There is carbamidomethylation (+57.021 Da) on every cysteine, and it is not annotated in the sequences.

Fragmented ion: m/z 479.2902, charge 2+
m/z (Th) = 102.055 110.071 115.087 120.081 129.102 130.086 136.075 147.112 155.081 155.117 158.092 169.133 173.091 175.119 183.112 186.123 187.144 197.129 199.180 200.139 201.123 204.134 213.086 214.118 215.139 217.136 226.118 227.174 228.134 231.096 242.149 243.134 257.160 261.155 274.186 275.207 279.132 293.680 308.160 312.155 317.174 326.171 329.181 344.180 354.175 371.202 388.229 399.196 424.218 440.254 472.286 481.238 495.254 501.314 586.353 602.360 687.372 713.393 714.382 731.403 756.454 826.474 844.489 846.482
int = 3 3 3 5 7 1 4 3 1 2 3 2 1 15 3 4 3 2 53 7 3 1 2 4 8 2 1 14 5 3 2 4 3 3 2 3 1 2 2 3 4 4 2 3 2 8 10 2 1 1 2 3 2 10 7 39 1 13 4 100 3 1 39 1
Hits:
1) ILETINVR | near certain
PTMs: none
Molecular formula: C42H76N12O13
Matched intensity: 81%
Cleavages seen: 7 of 7
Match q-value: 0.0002
Neutral mass: 956.566 Da
Identified fragments: 175.12 (y1) | 274.19 (y2) | 388.23 (y3) | 501.31 (y4) | 602.36 (y5) | 731.40 (y6) | 844.49 (y7) | 227.17 (b2) | 158.09 (y1-NH3) | 257.16 (y2-NH3) | 371.20 (y3-NH3) | 713.39 (y6-H2O) | 714.38 (y6-NH3) | 826.47 (y7-H2O) | 199.18 (a2) | 186.12 (int. NV-CO) | 187.14 (int. TI-CO) | 197.13 (int. TI-H2O) | 200.14 (int. IN-CO) | 213.09 (int. ET-H2O) | 214.12 (int. NV) | 215.14 (int. TI) | 228.13 (int. IN) | 231.10 (int. ET) | 243.13 (int. LE) | 326.17 (int. LET-H2O) | 329.18 (int. TIN) | 344.18 (int. LET) | 102.06 (immonium E)

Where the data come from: Sample conditions: material: cell pellet. Digestion: trypsin. The peptides were measured on Q Exactive.